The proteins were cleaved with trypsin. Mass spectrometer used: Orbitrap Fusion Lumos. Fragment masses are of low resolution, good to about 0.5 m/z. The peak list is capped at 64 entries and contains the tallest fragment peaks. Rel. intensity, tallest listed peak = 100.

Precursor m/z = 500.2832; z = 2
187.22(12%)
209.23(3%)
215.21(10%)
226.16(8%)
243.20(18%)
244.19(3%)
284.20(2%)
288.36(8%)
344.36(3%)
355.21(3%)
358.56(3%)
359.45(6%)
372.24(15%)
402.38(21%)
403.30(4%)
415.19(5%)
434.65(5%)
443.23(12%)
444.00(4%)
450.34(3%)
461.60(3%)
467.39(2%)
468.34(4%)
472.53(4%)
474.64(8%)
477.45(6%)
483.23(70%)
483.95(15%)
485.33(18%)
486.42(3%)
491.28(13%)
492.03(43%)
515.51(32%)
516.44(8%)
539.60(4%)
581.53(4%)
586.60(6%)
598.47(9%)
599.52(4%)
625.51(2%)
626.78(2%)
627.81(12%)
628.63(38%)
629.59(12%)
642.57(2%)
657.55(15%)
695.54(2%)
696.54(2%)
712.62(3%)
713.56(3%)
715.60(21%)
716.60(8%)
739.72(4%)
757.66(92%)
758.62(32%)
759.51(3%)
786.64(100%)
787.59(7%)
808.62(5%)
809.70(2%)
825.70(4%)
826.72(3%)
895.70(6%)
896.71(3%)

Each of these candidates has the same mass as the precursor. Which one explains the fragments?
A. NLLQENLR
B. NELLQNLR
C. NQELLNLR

Best fit: C

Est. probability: 99%
Identified fragments:
215.21 → a2
226.16 → b2-17
243.20 → b2
288.36 → y2
344.36 → a3
355.21 → b3-17
372.24 → b3
402.38 → y3
403.30 → y3 isotope
467.39 → b4-18
468.34 → b4-17
485.33 → b4
486.42 → b4 isotope
491.28 → p-18^2+
515.51 → y4
516.44 → y4 isotope
598.47 → b5
599.52 → b5 isotope
628.63 → y5
629.59 → y5 isotope
695.54 → b6-17
712.62 → b6
757.66 → y6
758.62 → y6 isotope
808.62 → b7-17
809.70 → b7-17 isotope
825.70 → b7